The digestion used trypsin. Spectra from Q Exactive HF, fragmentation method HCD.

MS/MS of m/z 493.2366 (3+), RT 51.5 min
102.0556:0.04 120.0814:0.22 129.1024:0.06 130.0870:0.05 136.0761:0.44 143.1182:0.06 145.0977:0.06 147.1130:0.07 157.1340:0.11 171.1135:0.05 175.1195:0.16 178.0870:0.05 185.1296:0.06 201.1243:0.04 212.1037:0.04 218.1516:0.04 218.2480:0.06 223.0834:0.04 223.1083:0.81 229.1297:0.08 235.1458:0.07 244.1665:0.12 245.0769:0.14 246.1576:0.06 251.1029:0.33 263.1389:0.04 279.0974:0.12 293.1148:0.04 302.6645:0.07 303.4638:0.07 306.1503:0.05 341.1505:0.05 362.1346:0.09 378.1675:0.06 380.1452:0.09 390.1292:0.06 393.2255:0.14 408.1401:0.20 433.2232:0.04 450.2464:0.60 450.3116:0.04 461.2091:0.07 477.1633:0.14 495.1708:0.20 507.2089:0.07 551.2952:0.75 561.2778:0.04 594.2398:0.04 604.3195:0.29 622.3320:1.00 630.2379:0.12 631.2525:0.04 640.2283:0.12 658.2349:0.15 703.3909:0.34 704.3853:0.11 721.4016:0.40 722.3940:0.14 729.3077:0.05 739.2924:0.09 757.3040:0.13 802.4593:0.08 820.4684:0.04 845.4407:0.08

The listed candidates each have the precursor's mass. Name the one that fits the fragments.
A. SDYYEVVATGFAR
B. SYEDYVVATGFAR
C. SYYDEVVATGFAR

Option B: SYEDYVVATGFAR. Matching the b and y ions to the spectrum gives 10 for A, 13 for B and 11 for C.

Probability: 0.99
Peak annotations:
y6 622.3320
a2 223.1083
y5 551.2952
y4 450.2464
immonium Y 136.0761
y7 721.4016
y7-H2O 703.3909
b2 251.1029
y6-H2O 604.3195
immonium F 120.0814
b4 495.1708
internal-YED 408.1401
y1 175.1195
b5 658.2349
y3 393.2255
internal-ED 245.0769
b4-H2O 477.1633
b6 757.3040
a5 630.2379
b5-H2O 640.2283
internal-DY 279.0974
b6-H2O 739.2924
b3 380.1452
b3-H2O 362.1346
y2-NH3 229.1297
y8-H2O 802.4593
y6-H2O^2+ 302.6645
internal-EDYV 507.2089
internal-YV-CO 235.1458
y2 246.1576
internal-VA-CO 143.1182
internal-YED-H2O 390.1292
internal-DYV 378.1675
a6 729.3077
internal-VA 171.1135
immonium E 102.0556
internal-YV 263.1389
y8 820.4684
internal-YE 293.1148
y4-NH3 433.2232